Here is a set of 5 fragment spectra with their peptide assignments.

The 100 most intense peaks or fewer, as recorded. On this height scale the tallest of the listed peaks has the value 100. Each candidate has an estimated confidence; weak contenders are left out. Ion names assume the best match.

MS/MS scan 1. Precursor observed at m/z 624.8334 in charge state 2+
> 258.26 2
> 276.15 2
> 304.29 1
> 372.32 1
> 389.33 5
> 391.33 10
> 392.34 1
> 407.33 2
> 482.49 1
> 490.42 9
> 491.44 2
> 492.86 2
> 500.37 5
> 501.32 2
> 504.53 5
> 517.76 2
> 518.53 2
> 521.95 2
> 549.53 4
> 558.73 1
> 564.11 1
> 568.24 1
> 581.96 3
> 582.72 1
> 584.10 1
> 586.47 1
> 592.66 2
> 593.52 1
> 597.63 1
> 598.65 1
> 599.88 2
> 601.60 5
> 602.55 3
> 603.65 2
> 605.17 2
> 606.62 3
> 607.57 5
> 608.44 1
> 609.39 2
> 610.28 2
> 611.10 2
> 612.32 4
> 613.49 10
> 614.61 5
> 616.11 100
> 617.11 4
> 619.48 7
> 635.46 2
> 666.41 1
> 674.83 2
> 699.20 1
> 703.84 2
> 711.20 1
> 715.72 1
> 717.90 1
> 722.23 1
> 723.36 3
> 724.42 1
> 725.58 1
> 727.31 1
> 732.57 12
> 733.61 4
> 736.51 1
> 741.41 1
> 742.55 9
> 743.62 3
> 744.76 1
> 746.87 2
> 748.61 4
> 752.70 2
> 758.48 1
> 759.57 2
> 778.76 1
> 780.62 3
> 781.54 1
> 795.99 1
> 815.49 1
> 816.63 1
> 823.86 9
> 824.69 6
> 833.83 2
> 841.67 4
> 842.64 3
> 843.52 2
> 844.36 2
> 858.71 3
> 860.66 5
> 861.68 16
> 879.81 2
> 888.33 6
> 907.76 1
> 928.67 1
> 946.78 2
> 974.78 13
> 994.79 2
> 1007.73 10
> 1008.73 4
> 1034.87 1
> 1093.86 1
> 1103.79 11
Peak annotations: 391.33 y3 | 490.42 y4 | 619.48 y5 | 732.57 y6 | 860.66 y7 | 1007.73 y8 | 504.53 y8^2 | 389.33 b3 | 858.71 b7 | 1103.79 y9-NH3 | 500.37 b4-NH3 | 613.49 b5-NH3 | 742.55 b6-NH3 | 841.67 b7-NH3 | 616.11 parent-H2O^2 | 392.34 y3+i | 491.44 y4+i | 501.32 b4-NH3+i | 614.61 b5-NH3+i | 733.61 y6+i | 743.62 b6-NH3+i | 1008.73 y8+i
Best candidate: QLFQLEVSER
Confidence in the match: 99%
Close rivals: none close
Theoretical neutral mass: 1247.6510 Da
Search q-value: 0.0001
Source protein: Survival protein SurE-like phosphatase/nucleotidase domain-containing protein (SELMODRAFT_441080, D8RHP7)
Precursor neutral mass: 1247.652 Da

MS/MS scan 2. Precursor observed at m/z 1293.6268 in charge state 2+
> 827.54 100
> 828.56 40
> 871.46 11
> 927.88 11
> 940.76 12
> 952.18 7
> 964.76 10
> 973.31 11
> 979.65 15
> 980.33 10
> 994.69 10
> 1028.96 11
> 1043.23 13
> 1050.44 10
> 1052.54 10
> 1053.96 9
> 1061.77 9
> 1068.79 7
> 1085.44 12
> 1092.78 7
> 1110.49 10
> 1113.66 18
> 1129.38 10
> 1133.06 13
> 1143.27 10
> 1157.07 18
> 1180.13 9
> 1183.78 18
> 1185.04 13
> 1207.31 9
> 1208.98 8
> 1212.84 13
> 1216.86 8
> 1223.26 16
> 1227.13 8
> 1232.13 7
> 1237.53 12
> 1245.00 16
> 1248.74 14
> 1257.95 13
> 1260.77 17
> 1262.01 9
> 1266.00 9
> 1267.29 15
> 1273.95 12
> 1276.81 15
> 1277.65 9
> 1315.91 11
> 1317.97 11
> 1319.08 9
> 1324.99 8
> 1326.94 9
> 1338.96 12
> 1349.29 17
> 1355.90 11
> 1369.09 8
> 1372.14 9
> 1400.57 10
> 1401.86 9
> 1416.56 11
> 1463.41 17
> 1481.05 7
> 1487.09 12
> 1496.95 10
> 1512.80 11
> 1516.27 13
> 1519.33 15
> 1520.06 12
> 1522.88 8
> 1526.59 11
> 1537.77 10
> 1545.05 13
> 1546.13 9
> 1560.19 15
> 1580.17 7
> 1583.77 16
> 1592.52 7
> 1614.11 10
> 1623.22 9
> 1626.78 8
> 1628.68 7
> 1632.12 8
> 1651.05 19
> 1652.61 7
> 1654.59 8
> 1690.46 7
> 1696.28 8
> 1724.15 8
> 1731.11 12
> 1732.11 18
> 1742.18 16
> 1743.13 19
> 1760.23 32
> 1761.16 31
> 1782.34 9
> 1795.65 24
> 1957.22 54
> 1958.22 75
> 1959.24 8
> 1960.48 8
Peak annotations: 827.54 y7 | 940.76 y8 | 1068.79 y9 | 1183.78 y10 | 1545.05 y13 | 1731.11 y14 | 1957.22 y16 | 1043.23 y17^2 | 1760.23 b15 | 828.56 y7+i | 1546.13 y13+i | 1761.16 b15+i | 1958.22 y16+i
Best candidate: SSVDIQPEWTM(+15.99)LDQIPFTTFSK
Confidence in the match: 90%
Close rivals: none close
Theoretical neutral mass: 2585.2360 Da
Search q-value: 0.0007
Precursor neutral mass: 2585.239 Da

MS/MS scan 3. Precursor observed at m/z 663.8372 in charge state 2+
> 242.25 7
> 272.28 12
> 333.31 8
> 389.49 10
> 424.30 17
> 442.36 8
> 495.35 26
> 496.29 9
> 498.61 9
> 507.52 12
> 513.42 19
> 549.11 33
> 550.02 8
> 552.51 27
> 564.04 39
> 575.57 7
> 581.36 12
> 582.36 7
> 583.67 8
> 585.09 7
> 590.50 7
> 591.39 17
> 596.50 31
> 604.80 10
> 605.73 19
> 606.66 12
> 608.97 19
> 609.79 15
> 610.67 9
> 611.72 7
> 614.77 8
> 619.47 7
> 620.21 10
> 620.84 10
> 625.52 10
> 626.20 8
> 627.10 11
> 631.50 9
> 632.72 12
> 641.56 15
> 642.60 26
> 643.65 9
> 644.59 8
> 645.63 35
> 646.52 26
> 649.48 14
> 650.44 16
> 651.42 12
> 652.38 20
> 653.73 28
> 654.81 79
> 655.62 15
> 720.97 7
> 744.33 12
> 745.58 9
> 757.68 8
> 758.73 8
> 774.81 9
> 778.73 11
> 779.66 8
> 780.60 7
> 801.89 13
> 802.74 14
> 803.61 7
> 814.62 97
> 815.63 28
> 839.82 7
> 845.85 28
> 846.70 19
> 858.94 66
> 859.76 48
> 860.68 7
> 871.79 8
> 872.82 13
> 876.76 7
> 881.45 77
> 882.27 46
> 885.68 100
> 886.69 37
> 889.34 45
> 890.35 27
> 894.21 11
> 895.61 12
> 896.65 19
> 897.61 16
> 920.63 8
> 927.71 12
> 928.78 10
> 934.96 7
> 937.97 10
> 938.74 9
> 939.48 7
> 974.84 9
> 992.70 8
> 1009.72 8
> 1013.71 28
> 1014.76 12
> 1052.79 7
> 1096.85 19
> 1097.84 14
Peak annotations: 389.49 y3 | 552.51 y4 | 814.62 y6 | 885.68 y7 | 1013.71 y8 | 507.52 y8^2 | 564.04 y9^2 | 442.36 b4 | 513.42 b5 | 424.30 b4-H2O | 495.35 b5-H2O | 920.63 b8-H2O | 654.81 parent-H2O^2 | 496.29 b5-H2O+i | 815.63 y6+i | 886.69 y7+i | 1014.76 y8+i
Best candidate: EALQAFDYITR
Confidence in the match: 99%
Close rivals: none close
Theoretical neutral mass: 1325.6616 Da
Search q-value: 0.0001
Precursor neutral mass: 1325.660 Da

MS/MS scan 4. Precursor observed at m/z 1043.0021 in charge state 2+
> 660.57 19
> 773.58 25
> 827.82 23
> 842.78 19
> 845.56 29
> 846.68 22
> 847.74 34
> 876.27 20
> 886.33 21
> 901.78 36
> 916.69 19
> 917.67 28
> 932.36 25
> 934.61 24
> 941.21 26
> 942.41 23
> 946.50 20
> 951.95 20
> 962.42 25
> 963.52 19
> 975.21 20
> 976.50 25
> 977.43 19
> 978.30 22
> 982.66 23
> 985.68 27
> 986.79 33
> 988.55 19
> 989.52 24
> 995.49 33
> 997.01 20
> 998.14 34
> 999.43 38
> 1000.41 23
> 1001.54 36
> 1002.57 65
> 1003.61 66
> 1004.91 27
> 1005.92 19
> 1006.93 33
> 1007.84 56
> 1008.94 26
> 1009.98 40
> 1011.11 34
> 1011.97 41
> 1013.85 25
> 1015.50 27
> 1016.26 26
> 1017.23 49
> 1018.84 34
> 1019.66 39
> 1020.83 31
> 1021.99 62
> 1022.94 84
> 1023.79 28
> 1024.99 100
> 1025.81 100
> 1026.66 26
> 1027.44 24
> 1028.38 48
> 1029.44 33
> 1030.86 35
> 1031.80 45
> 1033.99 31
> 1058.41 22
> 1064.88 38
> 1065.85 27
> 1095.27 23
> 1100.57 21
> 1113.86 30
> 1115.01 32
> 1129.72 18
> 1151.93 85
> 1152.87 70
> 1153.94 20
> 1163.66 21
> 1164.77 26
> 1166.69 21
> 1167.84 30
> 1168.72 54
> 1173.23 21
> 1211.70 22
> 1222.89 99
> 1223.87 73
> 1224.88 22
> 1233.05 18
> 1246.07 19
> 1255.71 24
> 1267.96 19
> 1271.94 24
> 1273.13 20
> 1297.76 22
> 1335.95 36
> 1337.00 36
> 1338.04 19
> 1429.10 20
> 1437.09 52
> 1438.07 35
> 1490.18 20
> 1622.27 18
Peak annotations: 660.57 y6 | 773.58 y7 | 901.78 y8 | 1064.88 y9 | 1151.93 y10 | 1222.89 y11 | 1335.95 y12 | 1437.09 y13 | 934.61 b10 | 916.69 b10-H2O | 917.67 b10-NH3 | 1033.99 parent-H2O^2 | 1065.85 y9+i | 1152.87 y10+i | 1223.87 y11+i | 1337.00 y12+i | 1438.07 y13+i
Best candidate: GSTM(+15.99)ANATLASYQLAEDLGR
Confidence in the match: 99%
Close rivals: none close
Theoretical neutral mass: 2083.9844 Da
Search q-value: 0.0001
Precursor neutral mass: 2083.990 Da

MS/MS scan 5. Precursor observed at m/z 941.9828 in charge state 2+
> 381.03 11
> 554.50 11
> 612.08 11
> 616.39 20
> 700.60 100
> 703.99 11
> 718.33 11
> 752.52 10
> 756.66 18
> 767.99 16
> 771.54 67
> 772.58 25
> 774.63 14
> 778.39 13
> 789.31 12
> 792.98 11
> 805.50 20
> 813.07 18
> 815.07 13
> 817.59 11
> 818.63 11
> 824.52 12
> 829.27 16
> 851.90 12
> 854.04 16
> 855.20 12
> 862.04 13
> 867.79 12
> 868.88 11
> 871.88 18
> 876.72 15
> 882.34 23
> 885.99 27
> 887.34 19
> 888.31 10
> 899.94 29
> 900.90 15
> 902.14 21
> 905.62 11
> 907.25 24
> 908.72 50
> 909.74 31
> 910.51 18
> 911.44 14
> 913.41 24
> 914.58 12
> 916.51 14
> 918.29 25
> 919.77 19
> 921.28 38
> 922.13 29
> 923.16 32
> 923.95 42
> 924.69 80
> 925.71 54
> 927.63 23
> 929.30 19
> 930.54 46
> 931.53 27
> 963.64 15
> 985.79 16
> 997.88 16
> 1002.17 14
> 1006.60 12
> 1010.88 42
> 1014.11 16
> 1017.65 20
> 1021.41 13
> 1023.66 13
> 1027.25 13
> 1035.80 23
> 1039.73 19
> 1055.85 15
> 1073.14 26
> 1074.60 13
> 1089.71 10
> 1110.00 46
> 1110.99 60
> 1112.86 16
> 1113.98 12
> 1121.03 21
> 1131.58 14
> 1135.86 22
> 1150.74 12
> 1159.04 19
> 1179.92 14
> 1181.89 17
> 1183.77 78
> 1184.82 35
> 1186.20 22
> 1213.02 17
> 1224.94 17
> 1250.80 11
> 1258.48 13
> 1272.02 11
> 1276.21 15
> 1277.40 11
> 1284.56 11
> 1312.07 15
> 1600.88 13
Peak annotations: 700.60 y8 | 771.54 y9 | 1110.00 y12 | 774.63 b8 | 1112.86 b11 | 1183.77 b12 | 772.58 y9+i | 1113.98 b11+i | 1184.82 b12+i
Best candidate: (+42.01)-AAVDSSSNPIQAPSAAAGVK
Confidence in the match: 90%
Close rivals: none close
Theoretical neutral mass: 1881.9432 Da
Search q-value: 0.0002
Source protein: Ubiquitin-fold modifier 1 (SELMODRAFT_163038, D8RP47)
Precursor neutral mass: 1881.951 Da

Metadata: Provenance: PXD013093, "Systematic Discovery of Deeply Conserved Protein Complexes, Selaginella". The biological source of the sample is Selaginella moellendorffii. Proteins were proteolysed with trypsin. The spectra were recorded on Orbitrap Fusion Lumos. Expect fragment mass errors of up to 0.5 m/z.